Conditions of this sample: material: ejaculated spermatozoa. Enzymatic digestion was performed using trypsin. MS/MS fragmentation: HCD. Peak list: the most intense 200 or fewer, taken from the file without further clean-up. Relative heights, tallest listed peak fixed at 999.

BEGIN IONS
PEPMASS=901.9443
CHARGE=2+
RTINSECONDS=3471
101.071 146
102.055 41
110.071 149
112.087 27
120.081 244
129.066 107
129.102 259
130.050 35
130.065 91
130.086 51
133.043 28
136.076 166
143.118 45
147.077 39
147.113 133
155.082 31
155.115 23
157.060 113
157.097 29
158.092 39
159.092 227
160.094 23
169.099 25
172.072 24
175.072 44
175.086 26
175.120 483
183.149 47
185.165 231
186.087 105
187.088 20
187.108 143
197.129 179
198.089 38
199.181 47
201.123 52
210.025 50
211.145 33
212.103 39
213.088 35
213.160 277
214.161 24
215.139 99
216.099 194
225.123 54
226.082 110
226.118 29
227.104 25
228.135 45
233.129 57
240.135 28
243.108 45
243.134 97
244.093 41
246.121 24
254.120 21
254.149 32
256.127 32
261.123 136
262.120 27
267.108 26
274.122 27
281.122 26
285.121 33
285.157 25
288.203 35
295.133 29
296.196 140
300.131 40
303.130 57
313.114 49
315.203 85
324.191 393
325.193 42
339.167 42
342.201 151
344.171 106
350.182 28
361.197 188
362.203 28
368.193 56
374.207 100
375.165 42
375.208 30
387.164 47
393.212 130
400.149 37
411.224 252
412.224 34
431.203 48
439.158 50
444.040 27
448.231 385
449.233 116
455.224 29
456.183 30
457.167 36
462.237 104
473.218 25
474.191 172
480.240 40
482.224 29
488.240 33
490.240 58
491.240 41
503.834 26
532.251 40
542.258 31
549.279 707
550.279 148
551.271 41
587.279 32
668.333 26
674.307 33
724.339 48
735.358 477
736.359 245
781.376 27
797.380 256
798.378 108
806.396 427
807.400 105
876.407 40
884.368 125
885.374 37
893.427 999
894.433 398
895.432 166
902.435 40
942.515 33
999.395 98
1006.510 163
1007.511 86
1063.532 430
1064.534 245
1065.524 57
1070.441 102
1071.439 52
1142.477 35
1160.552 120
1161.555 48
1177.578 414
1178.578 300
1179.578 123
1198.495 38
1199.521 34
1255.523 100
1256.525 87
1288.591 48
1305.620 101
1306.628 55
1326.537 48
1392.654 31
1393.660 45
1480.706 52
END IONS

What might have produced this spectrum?
[-17.0265]-QIVSSQNGLSAWTSWR (confidence 99%)

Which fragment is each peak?
imm(Q) 101.071
imm(R-NH3) 112.087
SS-CO internal 147.077
SS-H2O internal 157.060
y1-NH3 158.092
imm(W) 159.092
imm(W) isotope 160.094
VS-H2O internal 169.099
NG internal 172.072
SS internal 175.072
y1 175.120
IV-CO internal 185.165
VS internal 187.108
a2 197.129
SQ-H2O internal 198.089
LS internal 201.123
IV internal 213.160
SQ internal 216.099
b2 225.123
QN internal 243.108
SSQ-H2O internal 285.121
NGL internal 285.157
a3 296.196
QNG internal 300.131
SSQ internal 303.130
b3 324.191
b3 isotope 325.193
y2-NH3 344.171
y2 361.197
y2 isotope 362.203
WTS internal 375.165
SQNG internal 387.164
b4-H2O 393.212
b4 411.224
b4 isotope 412.224
y3-NH3 431.203
y3 448.231
y3 isotope 449.233
y4-NH3 532.251
y4 549.279
y4 isotope 550.279
y5 735.358
y5 isotope 736.359
y14-NH3++ 781.376
b8 797.380
b8 isotope 798.378
y6 806.396
y6 isotope 807.400
y7-NH3 876.407
y7 893.427
y7 isotope 894.433
y7 2nd isotope 895.432
y8 1006.510
y8 isotope 1007.511
y9 1063.532
y9 isotope 1064.534
y10-NH3 1160.552
y10-NH3 isotope 1161.555
y10 1177.578
y10 isotope 1178.578
y10 2nd isotope 1179.578
y12 1392.654
y12 isotope 1393.660

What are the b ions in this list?
b2, b3, b4 and b8.

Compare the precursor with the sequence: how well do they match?
The computed m/z is 901.9446; the error is therefore -0.4 ppm.